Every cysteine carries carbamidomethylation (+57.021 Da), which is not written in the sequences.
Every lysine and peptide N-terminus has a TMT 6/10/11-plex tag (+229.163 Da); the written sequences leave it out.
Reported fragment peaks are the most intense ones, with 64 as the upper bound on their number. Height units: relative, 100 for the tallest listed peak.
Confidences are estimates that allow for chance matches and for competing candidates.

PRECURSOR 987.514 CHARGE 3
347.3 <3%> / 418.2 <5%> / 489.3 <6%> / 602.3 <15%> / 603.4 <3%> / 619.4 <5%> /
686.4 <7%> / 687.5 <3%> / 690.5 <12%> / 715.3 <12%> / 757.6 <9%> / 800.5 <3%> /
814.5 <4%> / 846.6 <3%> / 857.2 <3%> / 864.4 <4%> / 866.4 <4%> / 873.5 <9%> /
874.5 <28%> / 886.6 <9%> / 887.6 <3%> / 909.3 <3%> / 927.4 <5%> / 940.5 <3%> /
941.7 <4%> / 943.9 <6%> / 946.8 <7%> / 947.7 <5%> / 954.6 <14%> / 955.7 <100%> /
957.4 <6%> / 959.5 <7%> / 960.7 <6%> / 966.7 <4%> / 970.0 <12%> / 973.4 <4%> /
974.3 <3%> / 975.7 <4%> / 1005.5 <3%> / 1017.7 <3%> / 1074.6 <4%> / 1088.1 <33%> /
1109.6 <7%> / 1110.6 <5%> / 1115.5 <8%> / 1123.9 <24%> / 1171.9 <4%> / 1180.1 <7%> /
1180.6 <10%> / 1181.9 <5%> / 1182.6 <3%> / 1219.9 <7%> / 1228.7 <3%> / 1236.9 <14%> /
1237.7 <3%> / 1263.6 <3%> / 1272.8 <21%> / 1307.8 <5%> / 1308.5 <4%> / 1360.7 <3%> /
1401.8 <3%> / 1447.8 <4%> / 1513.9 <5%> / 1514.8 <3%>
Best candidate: FLEAPVSGNQQLSNDGM(+15.99)LVILAAGDR
Probability correct: 99%
Modified residues: oxidation on M17
Theoretical neutral mass: 2959.5276 Da
Share of listed intensity explained: 52%
Backbone bonds with an ion: 15 of 25
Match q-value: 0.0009
Source protein: Cytokine-like nuclear factor N-PAC (Glyr1, Q922P9)
Order not shown by the fragments: F1-E3, P5-V6, G8-Q10, Q11-L12, N14-G16, G24-R26
Peak assignments:
347.3	y3 +GDR
418.2	y4 +A
489.3	y5 +A
602.3	y6 +L
814.5	y8 +VI
1074.6	y10 +M(+15.99)L
1360.7	y13 +NDG
1447.8	y14 +S
619.4	b3 +FLE
690.5	b4 +A
886.6	b6 +PV
973.4	b7 +S
1272.8	b10 +GNQ
1513.9	b12 +QL
757.6	b12²⁺
1017.7	b17²⁺
1123.9	b19²⁺ +LV
1236.9	b21²⁺ +IL
1307.8	b23²⁺ +AA
1228.7	y12-H2O
955.7	b7-H2O
715.3	y7 or y14-H2O²⁺
603.4	y6 13C
887.6	b6 13C
974.3	b7 13C
1514.8	b12 13C

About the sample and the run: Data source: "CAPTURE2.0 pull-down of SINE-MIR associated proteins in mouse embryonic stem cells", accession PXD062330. The sample was prepared from Mus musculus. Experimental condition: strain: embryonic stem cells; material: cells; extract: CAPTURE2.0 biotin pull-down (biotinylated dCas9 with MIR-targeting sgRNAs). Proteolysis was carried out with trypsin. Fragmentation by CID; spectra measured on Orbitrap Eclipse. Fragments were measured at unit resolution, so match them within 0.5 m/z.